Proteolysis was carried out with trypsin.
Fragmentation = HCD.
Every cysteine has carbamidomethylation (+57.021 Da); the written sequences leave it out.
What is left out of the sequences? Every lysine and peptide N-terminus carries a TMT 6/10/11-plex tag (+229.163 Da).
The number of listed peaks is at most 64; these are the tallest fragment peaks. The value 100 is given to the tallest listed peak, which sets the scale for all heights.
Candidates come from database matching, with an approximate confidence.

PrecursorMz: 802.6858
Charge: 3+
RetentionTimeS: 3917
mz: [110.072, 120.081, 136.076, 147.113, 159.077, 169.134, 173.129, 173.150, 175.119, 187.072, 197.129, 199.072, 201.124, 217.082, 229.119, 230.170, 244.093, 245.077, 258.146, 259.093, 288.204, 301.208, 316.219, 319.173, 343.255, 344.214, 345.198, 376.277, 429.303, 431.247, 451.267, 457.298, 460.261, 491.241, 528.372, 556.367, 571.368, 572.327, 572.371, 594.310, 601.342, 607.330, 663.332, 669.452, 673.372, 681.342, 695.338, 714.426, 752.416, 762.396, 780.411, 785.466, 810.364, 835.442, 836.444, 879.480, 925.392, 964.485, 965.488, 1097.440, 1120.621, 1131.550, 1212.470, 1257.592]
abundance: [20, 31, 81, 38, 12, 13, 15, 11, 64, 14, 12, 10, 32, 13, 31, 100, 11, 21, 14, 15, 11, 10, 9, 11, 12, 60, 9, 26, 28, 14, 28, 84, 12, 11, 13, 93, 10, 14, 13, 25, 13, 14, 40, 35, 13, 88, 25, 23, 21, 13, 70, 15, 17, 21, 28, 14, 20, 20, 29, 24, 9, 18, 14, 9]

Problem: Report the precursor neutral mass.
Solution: In daltons, 2405.036, from (m/z − 1.00728) × 3.

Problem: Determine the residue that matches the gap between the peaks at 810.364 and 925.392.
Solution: Subtraction gives 115.028, which matches the residue mass of aspartate (D) (115.027).

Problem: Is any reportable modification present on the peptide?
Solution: No.

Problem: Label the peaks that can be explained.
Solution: y1 +R (175.119), y2 +L (288.204), y3 +Y (451.267), y5 +ED (695.338), y6 +D (810.364), y7 +D (925.392), y9 +GD (1097.440), y10 +D (1212.470), b1 +N (344.214), b2 +S (431.247), b3 +Y (594.310), b4 +S (681.342), b5 +V (780.411), b6 +V (879.480), b4-H2O (663.332), b5-H2O (762.396), a1 (316.219), a5 (752.416), int. ADG (244.093), imm. Y (136.076), whole tag (230.170)

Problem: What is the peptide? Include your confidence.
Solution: NSYSVVEDADGDDDEDYLR
ID confidence: 0.99

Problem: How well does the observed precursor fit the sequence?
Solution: Referenced to the computed m/z of 802.6855, the error is +0.4 ppm.